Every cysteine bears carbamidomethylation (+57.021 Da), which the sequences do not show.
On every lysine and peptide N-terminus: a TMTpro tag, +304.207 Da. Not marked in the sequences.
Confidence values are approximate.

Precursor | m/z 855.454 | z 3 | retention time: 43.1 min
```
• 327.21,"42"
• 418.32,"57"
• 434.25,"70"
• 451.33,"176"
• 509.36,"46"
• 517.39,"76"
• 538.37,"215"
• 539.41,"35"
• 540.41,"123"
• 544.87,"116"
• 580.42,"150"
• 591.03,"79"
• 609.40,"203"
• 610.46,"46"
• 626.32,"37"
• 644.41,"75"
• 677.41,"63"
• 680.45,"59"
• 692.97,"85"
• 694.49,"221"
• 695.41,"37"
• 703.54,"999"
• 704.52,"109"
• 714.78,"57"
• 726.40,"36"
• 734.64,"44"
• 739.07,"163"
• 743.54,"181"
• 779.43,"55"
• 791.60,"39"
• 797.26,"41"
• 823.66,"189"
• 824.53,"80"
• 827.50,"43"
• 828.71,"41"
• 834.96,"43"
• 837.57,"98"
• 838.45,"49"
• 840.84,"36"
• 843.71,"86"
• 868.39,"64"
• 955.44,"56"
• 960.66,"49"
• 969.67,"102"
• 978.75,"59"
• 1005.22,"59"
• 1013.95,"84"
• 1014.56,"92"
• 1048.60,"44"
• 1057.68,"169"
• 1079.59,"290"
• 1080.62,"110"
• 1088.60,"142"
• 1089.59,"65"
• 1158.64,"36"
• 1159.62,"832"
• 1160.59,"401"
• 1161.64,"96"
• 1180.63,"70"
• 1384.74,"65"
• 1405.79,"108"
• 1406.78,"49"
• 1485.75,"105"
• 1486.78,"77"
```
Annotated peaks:
m/z 451.33: y1+ +K
m/z 538.37: y2+ +S
m/z 609.40: y3+ +A
m/z 680.45: y4+ +A
m/z 824.53: y6+ +GS
m/z 1079.59: y9+ +PAS
m/z 540.41: y9++
m/z 1180.63: y10+ +T
m/z 591.03: y10++
m/z 1405.79: y13+ +PGA
m/z 703.54: y13++
m/z 739.07: y14++ +A
m/z 434.25: b1+ +E
m/z 644.41: b3+ +PL
m/z 1088.60: b8+
m/z 544.87: b8++
m/z 1159.62: b9+ +A
m/z 580.42: b9++
m/z 1384.74: b12+ +PGA
m/z 692.97: b12++
m/z 1485.75: b13+ +T
m/z 743.54: b13++
m/z 1013.95: b20++
m/z 1057.68: b21++ +S
m/z 694.49: y13-H2O++
m/z 969.67: b19-H2O++
m/z 1048.60: b21-H2O++
m/z 539.41: y2+ isotope
m/z 610.46: y3+ isotope
m/z 1080.62: y9+ isotope
m/z 1089.59: b8+ isotope
m/z 1160.59: b9+ isotope
m/z 1406.78: y13+ isotope
m/z 1486.78: b13+ isotope
Peptide matches:
1) EPLSNDGAAPGATPASGSAASK | firm, 99%
Modifications: only the fixed ones | Formula: C96[13C]14H180N26[15N]4O39 | Calculated mass: 2563.3375 Da | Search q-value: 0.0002 | Protein: Vacuolar protein sorting-associated protein 11 homolog (VPS11, Q9H270) | Protein positions: 20-41 | Organism: Homo sapiens

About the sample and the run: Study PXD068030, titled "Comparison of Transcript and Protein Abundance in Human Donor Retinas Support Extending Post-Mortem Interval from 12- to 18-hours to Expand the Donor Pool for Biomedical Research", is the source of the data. The sample was sourced from Homo sapiens. Conditions of this sample: material: retina (macular punch inferior to fovea); mixed in multiplex: post-mortem interval 12 h and 18 h, 7 donors; fraction: high pH fraction 21% acetonitrile. For digestion, trypsin was used. Instrument used: Orbitrap Eclipse. Fragmentation used: CID. Fragment masses are of low resolution, good to about 0.5 m/z.